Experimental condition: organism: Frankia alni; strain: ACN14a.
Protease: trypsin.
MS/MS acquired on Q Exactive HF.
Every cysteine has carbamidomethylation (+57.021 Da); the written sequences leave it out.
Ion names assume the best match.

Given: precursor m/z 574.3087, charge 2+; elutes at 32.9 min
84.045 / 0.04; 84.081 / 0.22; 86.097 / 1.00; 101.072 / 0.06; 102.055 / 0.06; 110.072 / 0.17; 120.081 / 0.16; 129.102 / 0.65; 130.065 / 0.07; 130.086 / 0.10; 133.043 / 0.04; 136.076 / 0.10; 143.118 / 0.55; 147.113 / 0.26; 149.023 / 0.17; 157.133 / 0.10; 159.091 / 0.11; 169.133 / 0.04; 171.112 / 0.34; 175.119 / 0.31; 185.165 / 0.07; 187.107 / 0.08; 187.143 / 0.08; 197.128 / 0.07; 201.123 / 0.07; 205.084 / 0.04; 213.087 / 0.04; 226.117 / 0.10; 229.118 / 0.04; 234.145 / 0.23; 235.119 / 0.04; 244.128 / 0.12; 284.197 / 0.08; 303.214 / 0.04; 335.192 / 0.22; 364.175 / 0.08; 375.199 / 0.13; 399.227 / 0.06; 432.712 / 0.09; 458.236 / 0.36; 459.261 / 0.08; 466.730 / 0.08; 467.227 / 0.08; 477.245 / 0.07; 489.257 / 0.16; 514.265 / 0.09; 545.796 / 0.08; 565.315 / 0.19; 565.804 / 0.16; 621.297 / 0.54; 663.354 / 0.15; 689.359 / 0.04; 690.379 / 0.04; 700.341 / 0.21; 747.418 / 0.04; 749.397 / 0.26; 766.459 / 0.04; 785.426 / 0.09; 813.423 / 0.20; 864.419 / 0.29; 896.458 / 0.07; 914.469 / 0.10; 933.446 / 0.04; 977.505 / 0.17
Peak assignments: 175.119 is y1, 458.236 is y4, 621.297 is y5, 749.397 is y6, 375.199 is y6²⁺, 864.419 is y7, 432.712 is y7²⁺, 977.505 is y8, 489.257 is y8²⁺, 545.796 is y9²⁺, 171.112 is b2, 284.197 is b3, 399.227 is b4, 690.379 is b6, 143.118 is a2, 565.804 is p-NH3²⁺, 201.123 is internal LD-CO, 229.118 is internal LD, 244.128 is internal DK, 84.045 is immonium E-H2O, 84.081 is immonium K-NH3, 86.097 is immonium L/I, 102.055 is immonium E, 136.076 is immonium Y
Best candidate: GLLDKYGPER
ID confidence: 0.99
Modifications: none
Elemental formula: C51H82N14O16
Calculated mass: 1146.6033 Da
Error: -0.4 ppm
Intensity explained: 54%
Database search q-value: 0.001
Measured neutral mass: 1146.603 Da